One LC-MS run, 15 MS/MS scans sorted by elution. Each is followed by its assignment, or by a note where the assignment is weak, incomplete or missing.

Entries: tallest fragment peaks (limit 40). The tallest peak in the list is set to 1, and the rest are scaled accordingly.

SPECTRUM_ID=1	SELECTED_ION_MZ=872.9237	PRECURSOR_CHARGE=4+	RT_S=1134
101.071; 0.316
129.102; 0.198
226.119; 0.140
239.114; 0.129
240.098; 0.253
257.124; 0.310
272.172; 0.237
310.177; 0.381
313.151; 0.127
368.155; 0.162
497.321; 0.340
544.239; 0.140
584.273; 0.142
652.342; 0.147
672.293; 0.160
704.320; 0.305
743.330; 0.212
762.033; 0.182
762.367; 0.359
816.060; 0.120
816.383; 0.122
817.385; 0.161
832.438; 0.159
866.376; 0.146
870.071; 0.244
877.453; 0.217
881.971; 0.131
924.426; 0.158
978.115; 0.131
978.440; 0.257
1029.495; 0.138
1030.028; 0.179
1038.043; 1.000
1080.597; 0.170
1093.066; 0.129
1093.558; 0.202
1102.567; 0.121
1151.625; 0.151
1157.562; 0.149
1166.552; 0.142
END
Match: N(deam)GDKQQAGTQQQQ(deam)PSQVQQQQAAQQQQPKPR
Match confidence: low, 45%
Next best: N(deam)GDKQQAGTQQQQPSQVQQQQAAQQQQPKPR via the M+1 peak, very low, 10%; N(deam)GDKQQAGTQ(deam)QQQPSQVQQQQAAQQQQPKPR, very low, 10%; N(deam)GDKQQAGTQQ(deam)QQPSQVQQQQAAQQQQPKPR, very low, 10%
Matched peaks under the best match:
101.071 immonium Q
257.124 QAG internal
272.172 y2
313.151 PSQ internal
497.321 y4
544.239 b5
672.293 b6
743.330 b7
832.438 y14++
881.971 y15++
1038.043 y18++
1080.597 y9
1093.558 y19-H2O++
1102.567 y19++
1151.625 y10

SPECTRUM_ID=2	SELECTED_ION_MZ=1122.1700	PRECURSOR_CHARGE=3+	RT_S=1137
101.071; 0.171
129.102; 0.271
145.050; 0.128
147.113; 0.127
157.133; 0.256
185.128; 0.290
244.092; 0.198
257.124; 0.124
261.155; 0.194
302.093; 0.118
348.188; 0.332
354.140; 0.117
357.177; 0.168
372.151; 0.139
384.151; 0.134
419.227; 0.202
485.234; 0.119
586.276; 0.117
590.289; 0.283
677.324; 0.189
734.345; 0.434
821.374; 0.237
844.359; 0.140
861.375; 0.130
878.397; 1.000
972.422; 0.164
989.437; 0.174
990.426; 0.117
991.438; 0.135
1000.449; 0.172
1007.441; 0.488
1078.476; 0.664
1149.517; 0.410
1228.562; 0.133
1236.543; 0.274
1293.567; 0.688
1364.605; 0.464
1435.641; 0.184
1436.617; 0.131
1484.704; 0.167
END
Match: LAGDQTEEQKQQQGSAGGN(deam)AAGSAAEGSGSGNASNK via the M+1 peak
Match confidence: moderate, 80%
Next best: LAGDQTEEQKQQ(deam)QGSAGGNAAGSAAEGSGSGNASNK via the M+1 peak, very low, 5%
Matched peaks under the best match:
101.071 immonium Q
129.102 y1-H2O
147.113 y1
157.133 a2
185.128 b2
244.092 DQ internal
257.124 QQ internal
261.155 y2
348.188 y3
357.177 b4
372.151 AGDQ internal
419.227 y4
485.234 b5
586.276 b6
590.289 y6
677.324 y7
734.345 y8
821.374 y9
844.359 b8
861.375 y10-NH3
878.397 y10
972.422 b9
989.437 y11-H2O
991.438 b20-H2O++
1000.449 b20++
1007.441 y11
1078.476 y12
1149.517 y13
1236.543 y14
1293.567 y15
1364.605 y16
1435.641 y17
1484.704 b13

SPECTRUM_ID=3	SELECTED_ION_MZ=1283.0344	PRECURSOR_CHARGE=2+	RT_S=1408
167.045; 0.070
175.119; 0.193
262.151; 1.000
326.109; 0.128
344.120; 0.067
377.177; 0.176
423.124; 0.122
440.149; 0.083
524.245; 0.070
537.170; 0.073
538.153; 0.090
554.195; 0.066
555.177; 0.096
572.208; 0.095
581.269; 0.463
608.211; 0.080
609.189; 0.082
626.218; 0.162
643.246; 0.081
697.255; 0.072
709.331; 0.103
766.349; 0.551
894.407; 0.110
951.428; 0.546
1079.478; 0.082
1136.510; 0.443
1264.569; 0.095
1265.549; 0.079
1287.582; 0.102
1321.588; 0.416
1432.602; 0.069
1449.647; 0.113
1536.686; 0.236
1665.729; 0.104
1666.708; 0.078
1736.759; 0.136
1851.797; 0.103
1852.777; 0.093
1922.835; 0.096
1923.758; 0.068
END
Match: GGGGN(deam)NNAADAESQGQGQGQGQGFDSR
Match confidence: high, 85%
Next best: GGGGNN(deam)NAADAESQGQGQGQGQGFDSR, very low, 5%
Too few site-determining ions to place the modification firmly.
Matched peaks under the best match:
175.119 y1
262.151 y2
326.109 b5-H2O
344.120 b5
377.177 y3
440.149 b6-H2O
524.245 y4
554.195 b7-H2O
555.177 b7-NH3
572.208 b7
581.269 y5
626.218 b8-NH3
643.246 b8
697.255 b9-NH3
709.331 y6
766.349 y7
894.407 y8
951.428 y9
1079.478 y10
1136.510 y11
1264.569 y12
1321.588 y13
1449.647 y14
1536.686 y15
1665.729 y16
1736.759 y17
1851.797 y18
1922.835 y19

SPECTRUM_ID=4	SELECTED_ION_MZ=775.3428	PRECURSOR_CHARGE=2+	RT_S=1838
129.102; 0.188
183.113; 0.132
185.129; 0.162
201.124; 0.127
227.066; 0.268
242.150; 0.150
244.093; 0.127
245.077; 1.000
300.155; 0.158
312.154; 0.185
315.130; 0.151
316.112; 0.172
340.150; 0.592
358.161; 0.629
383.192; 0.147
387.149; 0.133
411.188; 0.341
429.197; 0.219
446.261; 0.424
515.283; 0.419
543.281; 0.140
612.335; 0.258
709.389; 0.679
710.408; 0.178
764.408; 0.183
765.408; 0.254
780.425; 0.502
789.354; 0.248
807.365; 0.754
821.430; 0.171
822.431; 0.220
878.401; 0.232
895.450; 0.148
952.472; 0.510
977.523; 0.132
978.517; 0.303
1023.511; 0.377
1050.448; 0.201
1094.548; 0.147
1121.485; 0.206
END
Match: EDLAAGDAPPS(ph)PTTK
Match confidence: very high, 98%
Matched peaks:
129.102 y1-H2O
185.129 LA internal
227.066 b2-H2O
244.093 AGD internal
245.077 b2
300.155 DLA internal
315.130 AAGD internal
340.150 b3-H2O
358.161 b3
411.188 b4-H2O
429.197 b4
446.261 y4
515.283 y5-H3PO4
612.335 y6-H3PO4
709.389 y7-H3PO4
780.425 y8-H3PO4
789.354 y7-H2O
807.365 y7
878.401 y8
895.450 y9-H3PO4
952.472 y10-H3PO4
1023.511 y11-H3PO4
1050.448 y10
1094.548 y12-H3PO4
1121.485 y11

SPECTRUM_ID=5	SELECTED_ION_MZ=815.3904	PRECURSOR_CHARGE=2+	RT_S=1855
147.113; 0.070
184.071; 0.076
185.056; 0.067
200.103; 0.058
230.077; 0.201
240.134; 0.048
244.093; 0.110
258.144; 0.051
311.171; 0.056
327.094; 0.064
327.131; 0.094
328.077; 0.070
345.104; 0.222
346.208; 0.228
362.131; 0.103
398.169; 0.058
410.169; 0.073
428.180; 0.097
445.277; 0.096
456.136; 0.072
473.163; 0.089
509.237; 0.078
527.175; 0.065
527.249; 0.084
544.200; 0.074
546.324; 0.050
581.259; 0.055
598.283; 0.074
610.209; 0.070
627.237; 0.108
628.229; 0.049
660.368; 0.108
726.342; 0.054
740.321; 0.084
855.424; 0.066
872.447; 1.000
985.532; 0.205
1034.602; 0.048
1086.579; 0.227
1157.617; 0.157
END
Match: NN(deam)DQATLPDNTVAQK
Match confidence: high, 85%
Next best: N(deam)NDQATLPDNTVAQK, very low, 15%
Too few site-determining ions to place the modification firmly.
Matched peaks under the best match:
147.113 y1
200.103 QA internal
230.077 b2
244.093 DQ internal
258.144 y2-NH3
327.094 b3-H2O
327.131 PDN internal
328.077 b3-NH3
345.104 b3
346.208 y3
428.180 PDNT internal
445.277 y4
456.136 b4-NH3
473.163 b4
527.175 b5-NH3
527.249 PDNTV internal
544.200 b5
546.324 y5
598.283 PDNTVA internal
627.237 b6-H2O
660.368 y6
740.321 b7-H2O
855.424 y8-NH3
872.447 y8
985.532 y9
1086.579 y10
1157.617 y11

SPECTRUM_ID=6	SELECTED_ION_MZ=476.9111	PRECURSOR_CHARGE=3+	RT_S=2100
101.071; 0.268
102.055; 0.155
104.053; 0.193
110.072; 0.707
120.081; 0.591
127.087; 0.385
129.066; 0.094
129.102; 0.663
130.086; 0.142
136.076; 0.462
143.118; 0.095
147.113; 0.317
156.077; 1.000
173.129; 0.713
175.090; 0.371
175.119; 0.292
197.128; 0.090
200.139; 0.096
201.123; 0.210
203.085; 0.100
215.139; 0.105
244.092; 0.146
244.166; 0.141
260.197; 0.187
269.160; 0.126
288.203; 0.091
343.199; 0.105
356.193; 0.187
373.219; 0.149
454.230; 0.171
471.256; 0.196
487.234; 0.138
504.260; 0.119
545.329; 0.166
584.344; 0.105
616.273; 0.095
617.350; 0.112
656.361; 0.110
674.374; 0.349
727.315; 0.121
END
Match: KVDQLTQEMSIH
Match confidence: very high, 99%
Matched peaks:
101.071 immonium Q
102.055 immonium E
104.053 immonium M
110.072 immonium H
156.077 y1
269.160 y2
343.199 b3
356.193 y3
454.230 b4-NH3
471.256 b4
487.234 y4
584.344 b5
616.273 y5
727.315 y6-NH3

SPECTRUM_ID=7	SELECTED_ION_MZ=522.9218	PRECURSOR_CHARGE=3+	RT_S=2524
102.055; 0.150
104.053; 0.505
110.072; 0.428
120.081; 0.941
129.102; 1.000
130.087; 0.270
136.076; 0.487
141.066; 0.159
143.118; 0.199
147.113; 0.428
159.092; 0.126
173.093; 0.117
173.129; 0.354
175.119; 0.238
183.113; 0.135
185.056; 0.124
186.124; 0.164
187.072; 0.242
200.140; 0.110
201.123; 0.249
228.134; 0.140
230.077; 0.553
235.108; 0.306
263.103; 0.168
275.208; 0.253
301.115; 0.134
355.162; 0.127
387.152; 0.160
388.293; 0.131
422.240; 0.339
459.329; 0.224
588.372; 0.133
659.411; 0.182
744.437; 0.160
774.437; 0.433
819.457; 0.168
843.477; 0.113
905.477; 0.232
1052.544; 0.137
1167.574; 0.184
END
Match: AN(deam)NVDFMDAEALKK
Match confidence: high, 95%
Matched peaks:
102.055 immonium E
104.053 immonium M
120.081 immonium F
129.102 y1-H2O
130.087 y1-NH3
147.113 y1
187.072 b2
230.077 N(deam)N internal
235.108 DF-CO internal
263.103 DF internal
275.208 y2
301.115 b3
387.152 DAEA internal
388.293 y3
459.329 y4
588.372 y5
659.411 y6
774.437 y7
905.477 y8
1052.544 y9
1167.574 y10

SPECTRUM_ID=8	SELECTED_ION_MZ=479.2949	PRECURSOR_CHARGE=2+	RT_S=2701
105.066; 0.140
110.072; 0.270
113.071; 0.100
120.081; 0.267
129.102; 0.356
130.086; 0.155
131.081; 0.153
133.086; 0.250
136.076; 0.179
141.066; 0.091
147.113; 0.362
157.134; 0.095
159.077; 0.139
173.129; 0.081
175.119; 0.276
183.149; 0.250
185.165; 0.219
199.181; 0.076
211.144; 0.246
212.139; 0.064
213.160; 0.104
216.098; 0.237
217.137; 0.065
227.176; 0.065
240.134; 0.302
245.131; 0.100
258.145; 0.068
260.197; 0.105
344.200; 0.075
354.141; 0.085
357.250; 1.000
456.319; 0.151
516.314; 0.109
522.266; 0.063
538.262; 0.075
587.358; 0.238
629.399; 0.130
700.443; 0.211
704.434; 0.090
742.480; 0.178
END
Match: GTVIMVPLK
Match confidence: very high, 99%
Matched peaks:
129.102 y1-H2O
130.086 y1-NH3
131.081 a2
141.066 b2-H2O
147.113 y1
159.077 b2
183.149 PL-CO internal
185.165 VI-CO internal
211.144 PL internal
213.160 VI internal
217.137 IM-CO internal
240.134 b3-H2O
245.131 IM internal
258.145 b3
260.197 y2
344.200 VIM internal
357.250 y3
456.319 y4
587.358 y5
700.443 y6

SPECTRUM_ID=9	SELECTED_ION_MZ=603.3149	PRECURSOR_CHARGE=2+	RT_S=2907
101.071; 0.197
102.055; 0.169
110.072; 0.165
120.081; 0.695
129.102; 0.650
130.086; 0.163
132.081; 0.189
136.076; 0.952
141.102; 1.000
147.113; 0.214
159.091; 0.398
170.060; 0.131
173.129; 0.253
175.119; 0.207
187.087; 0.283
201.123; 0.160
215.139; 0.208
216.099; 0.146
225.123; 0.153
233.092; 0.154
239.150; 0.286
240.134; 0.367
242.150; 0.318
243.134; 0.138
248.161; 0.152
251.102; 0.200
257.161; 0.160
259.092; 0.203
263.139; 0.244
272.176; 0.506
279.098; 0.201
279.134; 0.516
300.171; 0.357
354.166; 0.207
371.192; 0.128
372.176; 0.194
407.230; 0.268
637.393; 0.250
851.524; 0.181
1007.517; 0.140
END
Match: LWEELQKPY
Match confidence: very low, 25%
Matched peaks:
101.071 immonium Q
102.055 immonium E
136.076 immonium Y
159.091 immonium W
272.176 a2
279.134 y2
300.171 b2
354.166 EEL-H2O internal
371.192 ELQ internal
372.176 EEL internal
407.230 y3
1007.517 b8-NH3

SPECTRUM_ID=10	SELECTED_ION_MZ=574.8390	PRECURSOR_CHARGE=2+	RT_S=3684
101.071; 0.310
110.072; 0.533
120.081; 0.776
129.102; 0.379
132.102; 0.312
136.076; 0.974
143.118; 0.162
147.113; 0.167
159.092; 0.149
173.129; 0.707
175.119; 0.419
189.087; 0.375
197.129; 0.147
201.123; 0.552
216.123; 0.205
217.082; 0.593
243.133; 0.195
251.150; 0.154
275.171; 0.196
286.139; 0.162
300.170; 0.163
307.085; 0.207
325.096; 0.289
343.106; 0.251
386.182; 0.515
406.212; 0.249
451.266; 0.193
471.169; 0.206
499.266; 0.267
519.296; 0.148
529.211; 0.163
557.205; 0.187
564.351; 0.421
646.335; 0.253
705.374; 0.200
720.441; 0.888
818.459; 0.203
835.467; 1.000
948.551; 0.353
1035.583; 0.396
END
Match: LSIDGVLYLR
Match confidence: very high, 99%
Matched peaks:
136.076 immonium Y
173.129 a2
175.119 y1
201.123 b2
286.139 IDG internal
451.266 y3
564.351 y4
720.441 y6
835.467 y7
948.551 y8
1035.583 y9

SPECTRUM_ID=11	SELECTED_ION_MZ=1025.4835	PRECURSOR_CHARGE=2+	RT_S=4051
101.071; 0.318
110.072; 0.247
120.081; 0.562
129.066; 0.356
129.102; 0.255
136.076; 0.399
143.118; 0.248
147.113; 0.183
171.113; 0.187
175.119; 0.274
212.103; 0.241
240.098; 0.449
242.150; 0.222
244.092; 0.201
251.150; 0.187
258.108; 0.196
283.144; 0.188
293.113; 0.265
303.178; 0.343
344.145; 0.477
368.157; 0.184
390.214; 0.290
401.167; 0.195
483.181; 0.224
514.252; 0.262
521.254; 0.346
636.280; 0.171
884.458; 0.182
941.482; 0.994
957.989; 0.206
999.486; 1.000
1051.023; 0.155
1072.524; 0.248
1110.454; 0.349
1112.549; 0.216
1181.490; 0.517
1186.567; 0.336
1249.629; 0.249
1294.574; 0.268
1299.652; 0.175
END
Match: GIIN(deam)DLQIAGNTSDDMGWK via the M+1 peak
Match confidence: high, 85%
Next best: GIIN(deam)DLQ(deam)IAGNTSDDMGWK, very low, 5%
The 1 Da shift has two readings: isotope or deamidation.
Matched peaks under the best match:
101.071 immonium Q
129.102 y1-H2O
143.118 a2
147.113 y1
171.113 b2
242.150 IAG internal
344.145 IN(deam)D internal
390.214 y3
514.252 b5
521.254 y4
636.280 y5
1110.454 y10
1181.490 y11
1294.574 y12

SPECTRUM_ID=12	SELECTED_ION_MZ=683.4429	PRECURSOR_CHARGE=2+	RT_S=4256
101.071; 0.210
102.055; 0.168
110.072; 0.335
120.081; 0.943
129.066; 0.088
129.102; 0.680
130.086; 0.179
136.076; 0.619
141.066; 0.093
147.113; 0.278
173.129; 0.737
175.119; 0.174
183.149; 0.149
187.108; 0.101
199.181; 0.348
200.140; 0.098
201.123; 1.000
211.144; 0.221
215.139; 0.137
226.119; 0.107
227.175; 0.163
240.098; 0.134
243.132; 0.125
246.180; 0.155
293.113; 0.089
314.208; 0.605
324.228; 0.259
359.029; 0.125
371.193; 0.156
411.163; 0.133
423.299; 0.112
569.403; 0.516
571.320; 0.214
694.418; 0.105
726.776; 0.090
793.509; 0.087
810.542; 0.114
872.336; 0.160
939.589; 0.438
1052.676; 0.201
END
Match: SLLIEQLPLIVK
Match confidence: very high, 99%
Matched peaks:
101.071 immonium Q
102.055 immonium E
129.102 y1-H2O
130.086 y1-NH3
147.113 y1
173.129 a2
183.149 LP-CO internal
199.181 LL-CO internal
201.123 b2
211.144 LP internal
215.139 IE-CO internal
227.175 LL internal
243.132 IE internal
246.180 y2
314.208 b3
324.228 LPL internal
371.193 IEQ internal
423.299 PLIV internal
569.403 y5
793.509 y7-NH3
810.542 y7
939.589 y8
1052.676 y9

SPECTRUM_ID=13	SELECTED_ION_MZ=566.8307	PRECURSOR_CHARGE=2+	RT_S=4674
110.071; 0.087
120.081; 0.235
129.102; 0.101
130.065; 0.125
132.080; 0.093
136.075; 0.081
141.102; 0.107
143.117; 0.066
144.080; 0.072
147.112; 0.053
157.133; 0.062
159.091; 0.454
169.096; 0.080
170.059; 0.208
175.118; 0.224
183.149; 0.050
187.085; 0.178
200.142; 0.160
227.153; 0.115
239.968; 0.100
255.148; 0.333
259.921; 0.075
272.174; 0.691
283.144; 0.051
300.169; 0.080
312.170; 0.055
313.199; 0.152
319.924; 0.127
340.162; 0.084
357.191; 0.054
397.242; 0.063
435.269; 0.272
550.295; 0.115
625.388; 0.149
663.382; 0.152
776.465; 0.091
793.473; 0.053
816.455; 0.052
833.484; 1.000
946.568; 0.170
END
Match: WIGLIDFLR
Match confidence: very high, 99%
Matched peaks:
120.081 immonium F
159.091 immonium W
175.118 y1
272.174 a2
300.169 b2
357.191 b3
435.269 y3
550.295 y4
663.382 y5
776.465 y6
816.455 y7-NH3
833.484 y7
946.568 y8

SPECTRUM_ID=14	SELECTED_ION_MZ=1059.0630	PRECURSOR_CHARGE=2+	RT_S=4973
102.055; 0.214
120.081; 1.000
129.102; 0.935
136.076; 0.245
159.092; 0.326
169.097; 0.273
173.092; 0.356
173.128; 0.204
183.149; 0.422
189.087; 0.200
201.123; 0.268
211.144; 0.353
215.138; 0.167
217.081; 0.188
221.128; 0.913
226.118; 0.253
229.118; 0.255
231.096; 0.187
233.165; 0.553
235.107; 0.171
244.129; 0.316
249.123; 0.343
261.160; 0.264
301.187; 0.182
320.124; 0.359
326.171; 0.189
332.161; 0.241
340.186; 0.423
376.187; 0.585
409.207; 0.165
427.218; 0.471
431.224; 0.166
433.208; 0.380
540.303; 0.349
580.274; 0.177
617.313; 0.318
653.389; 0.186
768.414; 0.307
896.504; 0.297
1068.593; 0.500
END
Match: FIDFGLDLQPTIDLIDKPG
Match confidence: high, 85%
Matched peaks:
120.081 immonium F
173.092 y2
233.165 a2
261.160 b2
301.187 y3
320.124 DFG internal
376.187 b3
427.218 PTID internal
433.208 IDFG internal
540.303 PTIDL internal
580.274 b5
653.389 PTIDLI internal
1068.593 y10

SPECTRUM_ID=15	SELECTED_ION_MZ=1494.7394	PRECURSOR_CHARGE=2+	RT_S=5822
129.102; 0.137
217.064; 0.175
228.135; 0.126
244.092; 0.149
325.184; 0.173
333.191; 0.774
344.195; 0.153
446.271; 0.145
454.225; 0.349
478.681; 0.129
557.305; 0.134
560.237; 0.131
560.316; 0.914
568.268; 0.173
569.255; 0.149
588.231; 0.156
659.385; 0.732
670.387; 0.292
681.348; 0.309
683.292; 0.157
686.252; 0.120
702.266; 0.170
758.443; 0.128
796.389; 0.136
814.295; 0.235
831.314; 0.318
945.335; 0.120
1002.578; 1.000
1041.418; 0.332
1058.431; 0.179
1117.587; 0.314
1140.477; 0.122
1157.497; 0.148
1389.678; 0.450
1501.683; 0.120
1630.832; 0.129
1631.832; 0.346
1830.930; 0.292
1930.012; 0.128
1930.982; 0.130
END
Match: N(deam)M(ox)DPLNENIVSLLQ(deam)GSQDPFVVNIWK
Match confidence: very low, 30%
Next best: N(deam)M(ox)DPLNENIVSLLQGSQ(deam)DPFVVNIWK, very low, 25%; N(deam)M(ox)DPLNENIVSLLQGSQDPFVVNIWK via the M+1 peak, very low, 25%
Matched peaks under the best match:
129.102 y1-H2O
228.135 LN internal
244.092 NE internal
325.184 PLN internal
333.191 y2
344.195 PFV internal
446.271 y3
454.225 PLNE internal
557.305 PFVVN internal
560.237 a5
560.316 y4
568.268 PLNEN internal
588.231 b5
659.385 y5
670.387 PFVVNI internal
681.348 PLNENI internal
702.266 b6
758.443 y6
814.295 b7-NH3
831.314 b7
1002.578 y8
1041.418 b9-NH3
1058.431 b9
1117.587 y9
1140.477 b10-NH3
1157.497 b10
1631.832 y14
1930.982 y17

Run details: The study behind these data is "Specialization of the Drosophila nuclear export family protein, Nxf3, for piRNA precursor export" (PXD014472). The biological material was derived from Drosophila melanogaster. The study asks how piRNA precursors from dual-strand clusters in Drosophila ovaries are exported from the nucleus, and identifies Bootlegger and Nxf3 as required factors. Nxf3 was immunoprecipitated from wild-type ovaries and its co-purifying proteins were identified by mass spectrometry. Ovaries from about 100 w1118 flies lysed in RIPA buffer, Nxf3 immunoprecipitated with an antibody on protein A/G magnetic beads, trypsin-digested on beads, analysed on a Q Exactive HF and searched with SequestHT in Proteome Discoverer 2.2. Recorded for this sample: strain: w1118; material: ovary; genotype: wild type (control); time: 3-5 days old; treatment: Nxf3 immunoprecipitation; extract: anti-Nxf3 immunoprecipitate, on-bead trypsin digest. Enzymatic digestion was performed using trypsin. For these measurements the instrument was Q Exactive HF and fragmentation was done by HCD.